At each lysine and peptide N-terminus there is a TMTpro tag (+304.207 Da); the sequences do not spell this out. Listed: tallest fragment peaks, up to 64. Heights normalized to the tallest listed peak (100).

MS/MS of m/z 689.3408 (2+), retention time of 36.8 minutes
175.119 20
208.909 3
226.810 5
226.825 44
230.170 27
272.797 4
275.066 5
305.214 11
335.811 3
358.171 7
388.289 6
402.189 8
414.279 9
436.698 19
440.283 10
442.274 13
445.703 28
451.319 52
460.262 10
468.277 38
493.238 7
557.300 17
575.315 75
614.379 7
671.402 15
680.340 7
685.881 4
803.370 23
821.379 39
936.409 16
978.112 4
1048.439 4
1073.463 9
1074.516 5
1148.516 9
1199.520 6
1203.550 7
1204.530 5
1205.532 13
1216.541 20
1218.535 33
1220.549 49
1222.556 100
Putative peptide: HDMDSLAER (confidence 99%)
Modifications: only the fixed ones | Monoisotopic mass: 1376.6679 Da | Error: -0.6 ppm | Explained intensity: 39% | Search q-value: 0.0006
Annotation:
y1+	175.12
y5+	575.32
y7+	821.38
y8+	936.41
b1+	442.27
b2+	557.30
b4+	803.37
b4++	402.19
b5++	445.70
b7+	1074.52
b8+	1203.55
y3-NH3+	358.17
b5-H2O++	436.70
b6-H2O++	493.24
a1+	414.28
prec-H2O++	680.34
cleaved tag	305.21

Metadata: The proteins had been digested by trypsin. Data acquired on Orbitrap Fusion Lumos.